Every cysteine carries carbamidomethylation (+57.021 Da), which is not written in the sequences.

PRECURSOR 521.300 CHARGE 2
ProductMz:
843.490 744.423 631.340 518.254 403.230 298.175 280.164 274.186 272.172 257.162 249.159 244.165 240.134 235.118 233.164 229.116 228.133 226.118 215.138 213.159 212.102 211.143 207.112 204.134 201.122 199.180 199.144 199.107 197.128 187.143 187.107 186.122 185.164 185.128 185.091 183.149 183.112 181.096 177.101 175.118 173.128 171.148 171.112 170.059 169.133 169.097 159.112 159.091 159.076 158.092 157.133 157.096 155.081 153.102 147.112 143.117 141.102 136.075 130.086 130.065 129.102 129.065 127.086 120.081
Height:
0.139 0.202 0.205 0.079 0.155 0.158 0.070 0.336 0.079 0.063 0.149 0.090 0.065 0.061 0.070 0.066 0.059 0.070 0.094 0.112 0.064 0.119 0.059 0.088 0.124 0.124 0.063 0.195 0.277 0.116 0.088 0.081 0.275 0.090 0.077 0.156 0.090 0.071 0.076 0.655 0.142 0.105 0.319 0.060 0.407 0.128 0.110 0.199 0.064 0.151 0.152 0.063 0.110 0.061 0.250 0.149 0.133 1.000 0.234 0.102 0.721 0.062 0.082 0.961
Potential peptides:
1. TPVILDEVR (prob. 99%)
Mods: none
Calculated mass: 1040.5866 Da
Bonds covered: 7 of 8
Neutral mass: 1040.585 Da
Matched peaks:
mz,ion
175.12,y1
274.19,y2
403.23,y3
518.25,y4
631.34,y5
744.42,y6
843.49,y7
199.11,b2
298.18,b3
158.09,y1-NH3
257.16,y2-NH3
181.10,b2-H2O
280.16,b3-H2O
171.11,a2

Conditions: Sample details: organism: wastewater treatment plant microbial community; extract: total protein, tryptic peptides. Protease for the digest: trypsin. Instrument: Q Exactive Plus, HCD.